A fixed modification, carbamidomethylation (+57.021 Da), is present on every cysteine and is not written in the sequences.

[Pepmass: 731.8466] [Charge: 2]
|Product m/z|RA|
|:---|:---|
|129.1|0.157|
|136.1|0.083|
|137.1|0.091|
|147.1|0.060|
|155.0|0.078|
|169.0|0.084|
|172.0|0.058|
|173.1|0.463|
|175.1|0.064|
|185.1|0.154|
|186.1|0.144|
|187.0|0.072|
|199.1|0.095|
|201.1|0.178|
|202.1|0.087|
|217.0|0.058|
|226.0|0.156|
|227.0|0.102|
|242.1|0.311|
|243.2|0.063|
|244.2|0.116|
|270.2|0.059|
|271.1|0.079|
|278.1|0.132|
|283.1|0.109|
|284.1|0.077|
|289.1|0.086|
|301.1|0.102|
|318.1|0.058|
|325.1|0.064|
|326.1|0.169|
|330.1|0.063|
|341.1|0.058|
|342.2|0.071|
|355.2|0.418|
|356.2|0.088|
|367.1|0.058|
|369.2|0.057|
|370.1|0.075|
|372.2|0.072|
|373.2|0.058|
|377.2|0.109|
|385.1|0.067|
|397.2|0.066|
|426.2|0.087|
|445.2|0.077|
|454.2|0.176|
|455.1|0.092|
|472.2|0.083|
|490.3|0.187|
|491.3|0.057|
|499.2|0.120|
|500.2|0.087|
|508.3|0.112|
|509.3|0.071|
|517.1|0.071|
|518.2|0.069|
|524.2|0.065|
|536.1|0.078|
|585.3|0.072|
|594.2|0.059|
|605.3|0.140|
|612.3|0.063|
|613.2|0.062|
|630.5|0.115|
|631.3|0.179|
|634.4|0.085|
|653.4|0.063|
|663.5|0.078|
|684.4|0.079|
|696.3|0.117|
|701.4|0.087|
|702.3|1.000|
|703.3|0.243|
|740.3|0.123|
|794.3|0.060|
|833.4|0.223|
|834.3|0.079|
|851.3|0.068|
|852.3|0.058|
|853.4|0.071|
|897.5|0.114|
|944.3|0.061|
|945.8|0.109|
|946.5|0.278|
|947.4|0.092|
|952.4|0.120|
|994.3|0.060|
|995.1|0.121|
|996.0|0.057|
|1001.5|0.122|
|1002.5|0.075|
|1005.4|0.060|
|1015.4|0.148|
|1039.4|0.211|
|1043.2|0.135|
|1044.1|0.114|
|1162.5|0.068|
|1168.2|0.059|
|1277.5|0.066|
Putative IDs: {"NADSELMPPPPER[+10.0083]": 0.99}
Formula: C55[13C]6H97N13[15N]4O22S
Calculated monoisotopic mass: 1461.6797 Da
Mass error: -0.8 ppm
Explained intensity: 30%
Bonds covered: 8 of 12
Protein's organism: Homo sapiens
Ions assigned: 702.3: y6+, 946.5: y8+, 703.3: y6+ isotope, 833.4: y7+, 490.3: y4-H2O+, 185.1: y1+, 186.1: b2+, 605.3: y5+, 499.2: b5-H2O+, 508.3: y4+, 283.1: b3-H2O+, 301.1: b3+, 947.4: y8+ isotope, 169.0: b2-NH3+, 684.4: y6-H2O+, 834.3: y7+ isotope, 370.1: b4-H2O+, 517.1: b5+, 1162.5: y10+, 1277.5: y11+, 612.3: b6-H2O+

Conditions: Species: Homo sapiens. Data were collected on Orbitrap Fusion. Fragment masses are of low resolution, good to about 0.5 m/z.